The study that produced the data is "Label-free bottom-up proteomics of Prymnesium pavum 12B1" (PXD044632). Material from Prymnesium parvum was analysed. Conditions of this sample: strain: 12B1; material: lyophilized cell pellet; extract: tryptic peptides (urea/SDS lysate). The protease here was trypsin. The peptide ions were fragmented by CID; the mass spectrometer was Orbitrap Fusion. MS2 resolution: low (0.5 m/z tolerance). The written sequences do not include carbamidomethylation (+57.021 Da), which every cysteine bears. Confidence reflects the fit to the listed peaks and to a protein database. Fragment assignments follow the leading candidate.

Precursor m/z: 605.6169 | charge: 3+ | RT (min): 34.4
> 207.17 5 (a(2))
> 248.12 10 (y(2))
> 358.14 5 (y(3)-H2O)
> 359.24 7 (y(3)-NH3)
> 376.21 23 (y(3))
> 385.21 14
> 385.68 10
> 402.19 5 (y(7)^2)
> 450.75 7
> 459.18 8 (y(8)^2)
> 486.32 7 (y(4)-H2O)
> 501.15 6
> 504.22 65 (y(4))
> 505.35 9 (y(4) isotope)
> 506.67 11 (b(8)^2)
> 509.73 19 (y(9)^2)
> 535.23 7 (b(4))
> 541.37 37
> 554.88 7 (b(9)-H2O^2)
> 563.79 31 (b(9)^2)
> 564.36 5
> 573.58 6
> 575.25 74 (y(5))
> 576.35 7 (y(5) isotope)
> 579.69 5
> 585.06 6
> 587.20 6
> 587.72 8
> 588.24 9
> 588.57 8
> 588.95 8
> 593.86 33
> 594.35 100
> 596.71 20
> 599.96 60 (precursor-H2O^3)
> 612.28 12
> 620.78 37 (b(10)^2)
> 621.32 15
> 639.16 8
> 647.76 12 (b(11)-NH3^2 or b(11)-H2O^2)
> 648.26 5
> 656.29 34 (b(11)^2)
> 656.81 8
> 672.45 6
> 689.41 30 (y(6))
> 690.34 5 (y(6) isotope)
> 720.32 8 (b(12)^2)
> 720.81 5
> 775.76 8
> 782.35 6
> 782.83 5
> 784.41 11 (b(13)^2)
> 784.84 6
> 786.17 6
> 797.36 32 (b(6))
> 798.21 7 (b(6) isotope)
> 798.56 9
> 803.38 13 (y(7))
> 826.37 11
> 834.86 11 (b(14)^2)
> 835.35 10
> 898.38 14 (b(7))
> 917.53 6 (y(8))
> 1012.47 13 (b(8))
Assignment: YAYHYVTNNNAQQTK (prob. 99%)
Modifications: none
Share of listed intensity explained: 59%
Bonds covered: 10 of 14
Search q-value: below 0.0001
Protein: Sec1-like protein (AB1Y20_000015, A0AB34K790)
Residues: 320-334
Taxon: Prymnesium parvum
Order not fixed by the main ion series: Y1-H4, Y5-V6